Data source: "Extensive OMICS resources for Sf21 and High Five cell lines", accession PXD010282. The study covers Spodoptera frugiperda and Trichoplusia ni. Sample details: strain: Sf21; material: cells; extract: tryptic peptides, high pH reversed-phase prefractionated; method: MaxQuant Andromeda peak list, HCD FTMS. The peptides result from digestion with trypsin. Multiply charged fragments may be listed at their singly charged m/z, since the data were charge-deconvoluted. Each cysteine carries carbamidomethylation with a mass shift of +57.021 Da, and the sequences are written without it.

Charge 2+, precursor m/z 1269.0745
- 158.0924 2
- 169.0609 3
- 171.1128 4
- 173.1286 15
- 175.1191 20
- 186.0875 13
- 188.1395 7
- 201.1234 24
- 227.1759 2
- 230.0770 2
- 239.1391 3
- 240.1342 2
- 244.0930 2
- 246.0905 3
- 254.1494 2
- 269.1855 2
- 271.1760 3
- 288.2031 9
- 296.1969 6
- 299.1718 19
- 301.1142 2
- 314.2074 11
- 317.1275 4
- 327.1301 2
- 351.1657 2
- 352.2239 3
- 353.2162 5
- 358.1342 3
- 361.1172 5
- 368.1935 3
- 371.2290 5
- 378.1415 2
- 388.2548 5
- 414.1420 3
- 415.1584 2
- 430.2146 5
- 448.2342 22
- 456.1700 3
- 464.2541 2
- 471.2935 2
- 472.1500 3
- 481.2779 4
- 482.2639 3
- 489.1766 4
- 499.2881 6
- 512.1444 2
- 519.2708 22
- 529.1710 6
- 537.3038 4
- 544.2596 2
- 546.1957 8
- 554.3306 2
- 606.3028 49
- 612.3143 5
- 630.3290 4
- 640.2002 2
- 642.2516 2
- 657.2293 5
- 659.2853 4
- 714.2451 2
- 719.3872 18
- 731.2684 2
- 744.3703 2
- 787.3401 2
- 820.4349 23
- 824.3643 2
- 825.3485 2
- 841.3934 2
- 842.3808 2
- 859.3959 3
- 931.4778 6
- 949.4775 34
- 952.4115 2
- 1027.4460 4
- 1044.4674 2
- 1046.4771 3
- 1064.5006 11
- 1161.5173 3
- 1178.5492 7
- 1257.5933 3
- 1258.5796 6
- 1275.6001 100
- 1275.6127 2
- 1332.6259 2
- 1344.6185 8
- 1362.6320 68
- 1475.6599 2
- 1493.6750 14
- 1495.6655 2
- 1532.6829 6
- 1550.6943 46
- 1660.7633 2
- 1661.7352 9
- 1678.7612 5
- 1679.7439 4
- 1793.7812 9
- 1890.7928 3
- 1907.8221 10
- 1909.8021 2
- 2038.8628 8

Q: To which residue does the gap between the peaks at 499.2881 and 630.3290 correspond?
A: The separation is 131.0409, consistent with methionine (M) at residue mass 131.0405.

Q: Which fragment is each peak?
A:
| m/z | ion |
|---|---|
| 158.0924 | y(1)-NH3 |
| 171.1128 | int(LG) |
| 173.1286 | a(2) |
| 175.1191 | y(1) |
| 186.0875 | int(GQ) |
| 201.1234 | b(2) |
| 227.1759 | int(LL) |
| 230.0770 | int(ND) |
| 244.0930 | int(DQ) |
| 246.0905 | int(MN) |
| 271.1760 | y(2)-NH3 |
| 288.2031 | y(2) |
| 296.1969 | b(3)-H2O |
| 299.1718 | int(LGQ) |
| 301.1142 | int(DQG) |
| 314.2074 | b(3) |
| 317.1275 | int(GQM) |
| 327.1301 | int(PND) |
| 353.2162 | b(4)-H2O |
| 358.1342 | int(NDQ) |
| 361.1172 | int(MND) |
| 371.2290 | b(4) |
| 415.1584 | int(NDQG) |
| 430.2146 | int(LGQM) |
| 448.2342 | y(3) |
| 456.1700 | int(PNDE) |
| 471.2935 | a(5) |
| 481.2779 | b(5)-H2O |
| 482.2639 | b(5)-NH3 |
| 489.1766 | int(QMND) |
| 499.2881 | b(5) |
| 519.2708 | y(4) |
| 606.3028 | y(5) |
| 612.3143 | b(6)-H2O |
| 630.3290 | b(6) |
| 719.3872 | y(6) |
| 744.3703 | b(7) |
| 820.4349 | y(7) |
| 841.3934 | b(8)-H2O |
| 859.3959 | b(8) |
| 949.4775 | y(8) |
| 1027.4460 | b(10)-NH3 |
| 1064.5006 | y(9) |
| 1161.5173 | y(10)-NH3 |
| 1178.5492 | y(10) |
| 1257.5933 | y(11)-H2O |
| 1258.5796 | y(11)-NH3 |
| 1275.6001 | y(11) |
| 1344.6185 | y(12)-H2O |
| 1362.6320 | y(12) |
| 1475.6599 | y(13)-H2O |
| 1493.6750 | y(13) |
| 1532.6829 | y(14)-H2O |
| 1550.6943 | y(14) |
| 1661.7352 | y(15)-NH3 |
| 1678.7612 | y(15) |
| 1793.7812 | y(16) |
| 1890.7928 | y(17)-NH3 |
| 1907.8221 | y(17) |
| 2038.8628 | y(18) |

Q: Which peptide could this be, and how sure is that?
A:
1) SLLGQMNDQGMSPNDETLSACLR (0.99)